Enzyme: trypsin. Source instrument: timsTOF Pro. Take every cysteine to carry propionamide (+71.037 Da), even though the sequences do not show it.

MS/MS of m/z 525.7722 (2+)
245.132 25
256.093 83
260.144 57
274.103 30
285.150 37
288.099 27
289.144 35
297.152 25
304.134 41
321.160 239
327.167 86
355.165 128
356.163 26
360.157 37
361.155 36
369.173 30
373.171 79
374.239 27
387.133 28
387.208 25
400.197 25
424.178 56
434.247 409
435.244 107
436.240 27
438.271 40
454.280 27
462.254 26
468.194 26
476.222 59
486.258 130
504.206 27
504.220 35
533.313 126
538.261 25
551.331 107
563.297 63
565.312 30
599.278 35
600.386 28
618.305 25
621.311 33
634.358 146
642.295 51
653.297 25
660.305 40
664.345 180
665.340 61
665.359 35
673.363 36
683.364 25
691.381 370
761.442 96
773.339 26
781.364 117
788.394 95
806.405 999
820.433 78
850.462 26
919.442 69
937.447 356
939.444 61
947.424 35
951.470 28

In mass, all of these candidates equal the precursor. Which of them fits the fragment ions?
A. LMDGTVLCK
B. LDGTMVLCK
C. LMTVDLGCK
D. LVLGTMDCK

Answer: A

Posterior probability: 99%
Peak assignments:
- y2 +CK, 321.160
- y3 +L, 434.247
- y4 +V, 533.313
- y5 +T, 634.358
- y6 +G, 691.381
- y7 +D, 806.405
- y8 +M, 937.447
- b2 +LM, 245.132
- b3 +D, 360.157
- y2-NH3, 304.134
- y6-H2O, 673.363
- y7-H2O, 788.394
- y8-H2O, 919.442
- b6-H2O, 599.278
- DGT-H2O internal, 256.093
- DGT internal, 274.103
- DGTV internal, 373.171
- VLC internal, 387.208